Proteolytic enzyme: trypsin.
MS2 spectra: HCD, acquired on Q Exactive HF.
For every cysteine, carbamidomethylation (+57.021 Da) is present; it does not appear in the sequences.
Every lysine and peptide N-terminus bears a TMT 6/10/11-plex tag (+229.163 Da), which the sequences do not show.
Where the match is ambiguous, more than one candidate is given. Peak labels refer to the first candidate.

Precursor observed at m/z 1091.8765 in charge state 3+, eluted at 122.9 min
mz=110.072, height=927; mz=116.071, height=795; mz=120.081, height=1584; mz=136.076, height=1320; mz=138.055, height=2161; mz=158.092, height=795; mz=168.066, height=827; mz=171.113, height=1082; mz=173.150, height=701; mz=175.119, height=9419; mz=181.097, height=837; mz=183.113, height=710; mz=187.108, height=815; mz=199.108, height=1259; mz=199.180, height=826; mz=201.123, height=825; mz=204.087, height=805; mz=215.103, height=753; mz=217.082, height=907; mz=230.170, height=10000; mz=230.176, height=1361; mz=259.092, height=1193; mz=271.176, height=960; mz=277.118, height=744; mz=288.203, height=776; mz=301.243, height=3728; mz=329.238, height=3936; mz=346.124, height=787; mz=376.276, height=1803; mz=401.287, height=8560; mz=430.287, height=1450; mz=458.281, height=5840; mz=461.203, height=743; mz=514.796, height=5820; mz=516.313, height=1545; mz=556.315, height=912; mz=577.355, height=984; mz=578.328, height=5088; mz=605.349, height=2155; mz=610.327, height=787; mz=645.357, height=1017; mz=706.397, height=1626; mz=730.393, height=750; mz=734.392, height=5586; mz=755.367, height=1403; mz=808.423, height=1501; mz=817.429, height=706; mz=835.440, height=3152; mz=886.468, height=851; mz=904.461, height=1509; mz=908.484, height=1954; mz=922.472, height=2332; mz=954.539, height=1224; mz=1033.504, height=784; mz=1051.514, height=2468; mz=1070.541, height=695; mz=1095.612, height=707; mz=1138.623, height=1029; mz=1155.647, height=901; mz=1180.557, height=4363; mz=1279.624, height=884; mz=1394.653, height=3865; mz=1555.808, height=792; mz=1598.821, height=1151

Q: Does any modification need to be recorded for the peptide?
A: Yes: oxidation on M18.

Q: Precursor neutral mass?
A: Computed: 3272.608 Da. Method: (m/z − 1.00728) × 3.

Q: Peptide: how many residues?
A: It contains 26 residues.

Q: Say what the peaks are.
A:
* 175.119 = y1
* 288.203 = y2
* 401.287 = y3
* 516.313 = y4
* 645.357 = y5
* 610.327 = y10++
* 329.238 = b1
* 458.281 = b2
* 605.349 = b3
* 734.392 = b4
* 835.440 = b5
* 922.472 = b6
* 1051.514 = b7
* 1180.557 = b8
* 1279.624 = b9
* 1394.653 = b10
* 158.092 = y1-NH3
* 271.176 = y2-NH3
* 954.539 = y8-NH3
* 1155.647 = y10-CH4SO
* 578.328 = y10-CH4SO++
* 817.429 = b5-H2O
* 904.461 = b6-H2O
* 1033.504 = b7-H2O
* 301.243 = a1
* 430.287 = a2
* 577.355 = a3
* 706.397 = a4
* 1070.541 = precursor-CH4SO+++
* 171.113 = GL internal
* 181.097 = TP-H2O internal
* 183.113 = VT-H2O internal
* 187.108 = VD-CO internal
* 199.108 = TP internal
* 201.123 = VT internal
* 215.103 = VD internal
* 217.082 = SE internal
* 259.092 = EE internal
* 277.118 = EF internal
* 346.124 = SEE internal
* 461.203 = PTFD internal
* 120.081 = Imm-F
* 230.170 = cleaved tag

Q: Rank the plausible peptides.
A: VEFETSEEVDVTPTFDTM(ox)GLREDLLR, probability 0.99